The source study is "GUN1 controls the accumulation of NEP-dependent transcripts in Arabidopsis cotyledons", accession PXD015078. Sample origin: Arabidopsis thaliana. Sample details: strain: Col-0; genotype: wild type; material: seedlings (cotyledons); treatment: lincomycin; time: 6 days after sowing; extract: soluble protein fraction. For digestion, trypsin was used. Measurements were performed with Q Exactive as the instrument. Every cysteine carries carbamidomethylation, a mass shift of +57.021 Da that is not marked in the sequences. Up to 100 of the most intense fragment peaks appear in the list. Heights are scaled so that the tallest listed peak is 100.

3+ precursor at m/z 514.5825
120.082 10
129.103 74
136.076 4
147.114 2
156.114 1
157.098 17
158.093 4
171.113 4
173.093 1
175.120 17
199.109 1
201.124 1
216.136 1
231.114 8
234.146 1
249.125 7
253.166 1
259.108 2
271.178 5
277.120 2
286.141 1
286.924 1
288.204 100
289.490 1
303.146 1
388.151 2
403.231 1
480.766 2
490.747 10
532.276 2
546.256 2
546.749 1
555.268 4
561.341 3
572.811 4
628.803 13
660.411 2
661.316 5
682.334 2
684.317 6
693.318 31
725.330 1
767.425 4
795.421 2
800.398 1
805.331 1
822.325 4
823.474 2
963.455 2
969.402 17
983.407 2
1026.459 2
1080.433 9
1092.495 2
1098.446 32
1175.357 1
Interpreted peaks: {"y1 +R": 175.120, "y2 +L": 288.204, "y3 +D": 403.231, "y4 +E": 532.276, "y5 +E": 661.316, "y7^2 +YR": 490.747, "y8^2 +E": 555.268, "y9^2 +F": 628.803, "y10^2 +E": 693.318, "b2 +GV": 157.098, "b3 +E": 286.141, "b11^2": 684.317, "y1-NH3": 158.093, "y2-NH3": 271.178, "y6-NH3": 800.398, "y7-NH3": 963.455, "y8-NH3": 1092.495, "y8-NH3^2": 546.749, "a2": 129.103, "EF-CO internal": 249.125, "EF-H2O internal": 259.108, "EF internal": 277.120, "immonium F": 120.082, "immonium Y": 136.076}
Ranking:
1. GVEFEYREEDLR - 99%
Mods: none | Calculated mass: 1540.7158 Da | Explained intensity: 73% | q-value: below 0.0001 | Source protein: Glutathione S-transferase U19 (GSTU19, Q9ZRW8) | Protein positions: 27-38 | Observed mass: 1540.726 Da | Order not fixed by the main ion series: G1-V2, Y6-R7